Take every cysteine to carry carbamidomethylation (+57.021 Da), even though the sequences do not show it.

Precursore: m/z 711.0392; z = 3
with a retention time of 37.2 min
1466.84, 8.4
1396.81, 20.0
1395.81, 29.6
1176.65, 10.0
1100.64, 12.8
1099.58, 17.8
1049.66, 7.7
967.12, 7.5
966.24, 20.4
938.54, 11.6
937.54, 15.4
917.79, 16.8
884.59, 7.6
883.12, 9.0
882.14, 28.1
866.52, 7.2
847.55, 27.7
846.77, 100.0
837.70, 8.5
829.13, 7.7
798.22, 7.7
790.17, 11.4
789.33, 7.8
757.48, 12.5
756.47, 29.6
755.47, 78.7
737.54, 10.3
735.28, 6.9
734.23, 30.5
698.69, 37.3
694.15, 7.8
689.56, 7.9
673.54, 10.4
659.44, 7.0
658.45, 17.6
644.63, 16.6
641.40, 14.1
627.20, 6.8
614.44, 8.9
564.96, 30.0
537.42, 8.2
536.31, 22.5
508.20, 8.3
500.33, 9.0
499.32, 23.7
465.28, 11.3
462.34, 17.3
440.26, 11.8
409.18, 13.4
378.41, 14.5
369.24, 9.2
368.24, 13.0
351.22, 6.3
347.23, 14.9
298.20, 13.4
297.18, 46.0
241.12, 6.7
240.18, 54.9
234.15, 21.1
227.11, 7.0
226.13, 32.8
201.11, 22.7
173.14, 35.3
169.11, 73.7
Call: AEPAAPQAPAKSQEPPVDLSK 99%
Elemental formula: C93H151N25O32; Mass error: +0.0 ppm; Intensity explained: 57%; Bonds covered: 15 of 20; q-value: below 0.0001; Protein: Myosin light chain 6B (Myl6b, Q8CI43); Species: Mus musculus; Neutral mass: 2130.096 Da
Identified fragments:
1466.84, 8.4 <y14>
1396.81, 20.0 <y13 M+1>
1395.81, 29.6 <y13>
1176.65, 10.0 <none>
1100.64, 12.8 <y10 M+1>
1099.58, 17.8 <y10>
1049.66, 7.7 <none>
967.12, 7.5 <none>
966.24, 20.4 <y19++>
938.54, 11.6 <none>
937.54, 15.4 <none>
917.79, 16.8 <y18++>
884.59, 7.6 <y8>
883.12, 9.0 <none>
882.14, 28.1 <y17++>
866.52, 7.2 <y8-H2O>
847.55, 27.7 <none>
846.77, 100.0 <y16++>
837.70, 8.5 <y16-H2O++>
829.13, 7.7 <none>
798.22, 7.7 <y15++>
790.17, 11.4 <none>
789.33, 7.8 <none>
757.48, 12.5 <none>
756.47, 29.6 <y7 M+1>
755.47, 78.7 <y7>
737.54, 10.3 <b15++>
735.28, 6.9 <none>
734.23, 30.5 <y14++>
698.69, 37.3 <y13++>
694.15, 7.8 <none>
689.56, 7.9 <none>
673.54, 10.4 <none>
659.44, 7.0 <y6 M+1>
658.45, 17.6 <y6>
644.63, 16.6 <y19+++>
641.40, 14.1 <none>
627.20, 6.8 <none>
614.44, 8.9 <y11++>
564.96, 30.0 <y16+++>
537.42, 8.2 <none>
536.31, 22.5 <none>
508.20, 8.3 <none>
500.33, 9.0 <none>
499.32, 23.7 <none>
465.28, 11.3 <none>
462.34, 17.3 <y4>
440.26, 11.8 <b5>
409.18, 13.4 <none>
378.41, 14.5 <y7++>
369.24, 9.2 <none>
368.24, 13.0 <none>
351.22, 6.3 <b4-H2O>
347.23, 14.9 <y3>
298.20, 13.4 <none>
297.18, 46.0 <none>
241.12, 6.7 <none>
240.18, 54.9 <none>
234.15, 21.1 <y2>
227.11, 7.0 <none>
226.13, 32.8 <none>
201.11, 22.7 <b2>
173.14, 35.3 <a2>
169.11, 73.7 <none>

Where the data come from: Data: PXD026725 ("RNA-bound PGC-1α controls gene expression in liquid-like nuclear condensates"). Species sampled: Mus musculus. The study asks how the C-terminal domain of the transcriptional coactivator PGC-1α binds RNA and assembles protein complexes in muscle cells. Recombinant His-tagged PGC-1α CTD was used to pull down interacting proteins from C2C12 myotube nuclear extracts, with or without RNase treatment, against no-bait controls; TMT proteomics was also performed. C2C12 myotube nuclear extracts incubated with His-tagged PGC-1α CTD (or no bait), RNase A or RNasin pretreatment; His pull-down, TCA precipitation, trypsin digest, C18 cleanup; nanoLC-MS/MS DDA on Orbitrap Fusion Lumos; Progenesis export. Proteolytic enzyme: trypsin. Fragment masses are of low resolution, good to about 0.5 m/z.